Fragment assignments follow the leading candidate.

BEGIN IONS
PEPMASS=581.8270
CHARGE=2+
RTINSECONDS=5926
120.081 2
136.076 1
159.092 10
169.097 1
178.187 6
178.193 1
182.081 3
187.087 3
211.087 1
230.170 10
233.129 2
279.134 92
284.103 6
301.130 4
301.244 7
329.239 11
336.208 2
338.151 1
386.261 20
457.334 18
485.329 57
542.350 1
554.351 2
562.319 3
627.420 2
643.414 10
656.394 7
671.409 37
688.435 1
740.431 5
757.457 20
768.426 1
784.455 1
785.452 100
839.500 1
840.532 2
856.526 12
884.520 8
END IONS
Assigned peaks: imm(Y) at 136.08, imm(W) at 159.09, y1 at 182.08, whole tag at 230.17, y2 at 279.13, internal-WN at 301.13, a1 at 301.24, b1 at 329.24, b2 at 386.26, a3 at 457.33, b3 at 485.33, a4 at 643.41, b4 at 671.41, a5 at 757.46, b5-NH3 at 768.43, b5 at 785.45, a6 at 856.53, b6 at 884.52
Peptide call: [TMT6plex]-VGVWNVPY
Conf.: 0.99
PTMs: a TMT 6/10/11-plex tag on the N-terminus | Molecular formula: C54[13C]4H84N11[15N]O13 | Theoretical neutral mass: 1161.6385 Da | Explained intensity: 89% | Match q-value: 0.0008 | Precursor neutral mass: 1161.639 Da

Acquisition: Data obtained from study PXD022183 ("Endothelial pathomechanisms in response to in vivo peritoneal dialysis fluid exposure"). The sample material stems from Homo sapiens. For digestion, trypsin was used. The peptide ions were fragmented by HCD; the mass spectrometer was Q Exactive.